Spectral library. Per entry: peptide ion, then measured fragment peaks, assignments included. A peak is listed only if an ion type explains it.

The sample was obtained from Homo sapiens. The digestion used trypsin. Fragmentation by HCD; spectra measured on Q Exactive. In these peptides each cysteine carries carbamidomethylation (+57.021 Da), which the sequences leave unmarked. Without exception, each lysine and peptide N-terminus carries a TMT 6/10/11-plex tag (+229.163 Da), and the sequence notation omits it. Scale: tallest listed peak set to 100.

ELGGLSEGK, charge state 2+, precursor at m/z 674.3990
230.1701 100 whole tag
331.2176 22 a1
359.2122 58 b1
376.2752 27 y1
433.2971 39 y2
444.3015 6 a2
472.2964 26 b2
529.3210 3 b3
562.3444 10 y3
586.3382 19 b4
649.3713 15 y4
665.3923 4 precursor-H2O 2+
671.4294 6 a5
699.4237 10 b5
758.4562 4 a6
786.4542 10 b6
819.4768 4 y6
876.4957 30 y7
915.4977 12 b7
972.5129 3 b8
989.5782 24 y8
Probability correct: 0.99

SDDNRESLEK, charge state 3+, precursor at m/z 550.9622
230.1699 79 whole tag
271.1513 2 NR internal
317.2018 9 b1
376.2750 40 y1
409.2031 8 b5 2+
432.2287 35 b2
473.7250 5 b6 2+
487.2763 2 y6-NH3 2+
487.3080 4 y2-H2O
505.3175 36 y2
517.2396 8 b7 2+
543.8054 3 y7-H2O 2+
544.3033 14 y7-NH3 2+
547.2560 100 b3
552.8133 92 y7 2+
610.3273 19 y8 2+
618.4005 17 y3
661.2961 4 b4
667.8392 2 y9 2+
705.4324 25 y4
800.3708 9 b5-NH3
834.4758 12 y5
1016.4387 6 b7-NH3
1275.5924 3 b9
Probability correct: 0.99

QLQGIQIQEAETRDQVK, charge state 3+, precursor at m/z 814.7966
230.1701 100 whole tag
330.2322 9 a1
358.2286 21 b1
376.2756 45 y1
471.3128 11 b2
488.2924 35 y6 2+
588.3328 14 y8 2+
599.3693 18 b3
656.3923 31 b4
718.4277 11 y4
769.4764 16 b5
809.1238 12 precursor-NH3 3+
897.5363 17 b6
1043.0826 11 y16 2+
Probability correct: 0.99